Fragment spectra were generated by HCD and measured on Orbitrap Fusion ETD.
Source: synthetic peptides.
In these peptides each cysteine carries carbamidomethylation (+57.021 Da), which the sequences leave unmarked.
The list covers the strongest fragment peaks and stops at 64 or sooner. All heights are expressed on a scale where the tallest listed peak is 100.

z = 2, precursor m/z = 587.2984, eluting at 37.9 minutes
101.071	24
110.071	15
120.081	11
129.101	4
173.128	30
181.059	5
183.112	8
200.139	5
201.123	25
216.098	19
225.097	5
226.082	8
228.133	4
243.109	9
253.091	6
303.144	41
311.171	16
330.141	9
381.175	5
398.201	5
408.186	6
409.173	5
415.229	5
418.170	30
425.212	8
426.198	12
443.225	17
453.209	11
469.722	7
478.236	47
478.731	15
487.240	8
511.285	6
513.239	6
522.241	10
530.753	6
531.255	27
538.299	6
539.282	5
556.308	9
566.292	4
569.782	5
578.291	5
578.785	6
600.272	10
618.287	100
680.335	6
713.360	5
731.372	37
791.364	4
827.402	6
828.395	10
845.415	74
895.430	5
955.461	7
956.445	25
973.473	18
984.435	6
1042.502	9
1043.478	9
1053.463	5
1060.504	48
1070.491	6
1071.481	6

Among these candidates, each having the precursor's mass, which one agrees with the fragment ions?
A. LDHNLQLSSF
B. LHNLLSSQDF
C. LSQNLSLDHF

C: LSQNLSLDHF. b and y ions matched: 2 for A, 3 for B and 13 for C.

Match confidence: 99%
Peak identities: y5 618.287; y7 845.415; y9 1060.504; y8-H2O 2+ 478.236; y2 303.144; y6 731.372; y3 418.170; a2 173.128; y4 531.255; y8-NH3 956.445; b2 201.123; immonium Q 101.071; int. SQ 216.098; y8 973.473; b4 443.225; b3-H2O 311.171; immonium H 110.071; y8-NH3 2+ 478.731; b4-NH3 426.198; int. SLDH 453.209; immonium F 120.081; y5-H2O 600.272; y9-NH3 2+ 522.241; y7-NH3 828.395; int. SQN 330.141; y9-H2O 1042.502; int. QN 243.109; b5 556.308; y9-NH3 1043.478; b4-H2O 425.212; y8 2+ 487.240; b2-H2O 183.112; y8-H2O 955.461; y9 2+ 530.753; y7-H2O 827.402; b5-H2O 538.299; int. DH 253.091; precursor-NH3 2+ 578.785; y4-H2O 513.239; precursor-H2O 2+ 578.291; int. DH-CO 225.097; a4 415.229; y6-H2O 713.360; b5-NH3 539.282; int. NL-CO 200.139; int. NL 228.133